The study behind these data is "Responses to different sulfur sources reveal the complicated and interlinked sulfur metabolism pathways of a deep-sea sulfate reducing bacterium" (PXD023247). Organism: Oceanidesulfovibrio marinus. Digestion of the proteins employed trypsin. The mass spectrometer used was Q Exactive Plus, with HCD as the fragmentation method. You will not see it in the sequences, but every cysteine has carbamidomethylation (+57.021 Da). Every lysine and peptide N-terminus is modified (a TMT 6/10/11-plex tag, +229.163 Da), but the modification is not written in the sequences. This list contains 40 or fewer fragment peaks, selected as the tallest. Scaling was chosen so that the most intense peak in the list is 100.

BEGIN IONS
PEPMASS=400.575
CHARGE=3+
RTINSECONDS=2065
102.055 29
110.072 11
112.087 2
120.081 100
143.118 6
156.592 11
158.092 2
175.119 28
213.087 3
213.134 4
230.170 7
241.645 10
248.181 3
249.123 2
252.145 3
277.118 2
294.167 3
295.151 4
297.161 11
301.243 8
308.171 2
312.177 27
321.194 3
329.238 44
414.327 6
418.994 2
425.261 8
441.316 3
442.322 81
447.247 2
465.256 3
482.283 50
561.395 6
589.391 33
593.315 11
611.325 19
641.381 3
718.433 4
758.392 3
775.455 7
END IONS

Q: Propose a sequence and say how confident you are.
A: VLFEGLHR
P(correct): 0.99

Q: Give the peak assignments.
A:
  175.119 y1 +R
  312.177 y2 +H
  156.592 y2^2+
  425.261 y3 +L
  213.134 y3^2+
  482.283 y4 +G
  241.645 y4^2+
  611.325 y5 +E
  758.392 y6 +F
  329.238 b1 +V
  442.322 b2 +L
  589.391 b3 +F
  718.433 b4 +E
  775.455 b5 +G
  158.092 y1-17
  294.167 y2-18
  295.151 y2-17
  465.256 y4-17
  593.315 y5-18
  297.161 y5-18^2+
  301.243 a1
  414.327 a2
  561.395 a3
  249.123 int FE-28
  277.118 int FE
  308.171 int GLH
  102.055 immonium E
  110.072 immonium H
  112.087 immonium R-17
  120.081 immonium F
  230.170 intact tag

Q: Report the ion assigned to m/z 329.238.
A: Assignment for m/z 329.238: b1, i.e. the first residue (V), charge 1+.

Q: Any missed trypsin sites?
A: No.

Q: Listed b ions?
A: b1, b2, b3, b4 and b5.